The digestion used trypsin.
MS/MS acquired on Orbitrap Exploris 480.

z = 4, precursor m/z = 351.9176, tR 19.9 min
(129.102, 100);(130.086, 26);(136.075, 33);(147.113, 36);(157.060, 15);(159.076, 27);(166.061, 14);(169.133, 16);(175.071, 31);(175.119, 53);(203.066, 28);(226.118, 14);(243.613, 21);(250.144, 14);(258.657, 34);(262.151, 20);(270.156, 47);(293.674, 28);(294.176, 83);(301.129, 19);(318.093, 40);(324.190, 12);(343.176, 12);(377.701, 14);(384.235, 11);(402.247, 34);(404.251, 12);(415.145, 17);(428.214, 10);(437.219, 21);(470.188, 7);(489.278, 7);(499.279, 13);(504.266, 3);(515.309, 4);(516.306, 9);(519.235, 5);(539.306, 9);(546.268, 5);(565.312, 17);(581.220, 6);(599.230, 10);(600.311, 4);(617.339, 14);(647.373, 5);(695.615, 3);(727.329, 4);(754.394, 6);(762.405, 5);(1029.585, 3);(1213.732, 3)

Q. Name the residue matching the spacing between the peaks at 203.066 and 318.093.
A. A gap of 115.027 fits aspartate (D), residue mass 115.027.

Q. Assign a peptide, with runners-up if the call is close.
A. SDDPVEDDKEKK 0.99

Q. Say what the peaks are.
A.
- 129.102: y1-H2O
- 130.086: y1-NH3
- 147.113: y1
- 175.071: a2
- 203.066: b2
- 318.093: b3
- 324.190: y5++
- 404.251: y3
- 415.145: b4
- 437.219: y7-H2O++
- 647.373: y5
- 762.405: y6

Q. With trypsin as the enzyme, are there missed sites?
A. Yes; the enzyme missed 2, after K9 and K11.

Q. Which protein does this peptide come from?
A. RNA-binding region-containing protein 3 (RNPC3, Q96LT9, Homo sapiens), residues 121 to 132.